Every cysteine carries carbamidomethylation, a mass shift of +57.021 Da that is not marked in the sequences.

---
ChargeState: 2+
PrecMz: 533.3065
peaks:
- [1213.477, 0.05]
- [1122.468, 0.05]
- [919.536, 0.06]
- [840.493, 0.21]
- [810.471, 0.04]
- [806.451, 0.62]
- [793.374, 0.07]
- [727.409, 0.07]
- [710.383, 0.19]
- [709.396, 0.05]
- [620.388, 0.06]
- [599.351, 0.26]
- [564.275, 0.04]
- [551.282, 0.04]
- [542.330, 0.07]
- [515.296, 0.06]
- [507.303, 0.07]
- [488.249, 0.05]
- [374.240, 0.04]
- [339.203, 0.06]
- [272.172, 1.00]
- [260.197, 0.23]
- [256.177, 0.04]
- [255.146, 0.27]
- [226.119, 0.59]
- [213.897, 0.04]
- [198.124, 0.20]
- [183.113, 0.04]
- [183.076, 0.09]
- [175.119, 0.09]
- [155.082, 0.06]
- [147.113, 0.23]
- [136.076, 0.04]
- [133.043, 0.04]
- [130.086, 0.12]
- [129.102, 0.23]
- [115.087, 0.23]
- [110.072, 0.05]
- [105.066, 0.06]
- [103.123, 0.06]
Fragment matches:
  147.113 y1 +K
  260.197 y2 +I
  374.240 y3 +N
  542.330 y5 +PA
  599.351 y6 +G
  727.409 y7 +Q
  840.493 y8 +I
  226.119 b2 +(+26.02)-AQ
  339.203 b3 +I
  129.102 y1-H2O
  130.086 y1-NH3
  710.383 y7-NH3
  198.124 a2
Hits:
1) (+26.02)-AQIQGPANIK (prob. 0.85)
Mods: an acetaldehyde adduct on the N-terminus | Precursor mass error: +0.6 ppm | Matched intensity: 43% | Backbone bonds with an ion: 7 of 9 | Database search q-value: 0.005 | Measured neutral mass: 1064.598 Da

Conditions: The analysed material came from Xenopus laevis. Sample conditions: material: calvaria bone (frontoparietal); time: stage NF60 (metamorphic tadpole). The proteins had been digested by trypsin. Mass spectrometer used: Q Exactive HF-X. These are deconvoluted peaks, so an ion of higher charge, the precursor included, can appear at its 1+ m/z.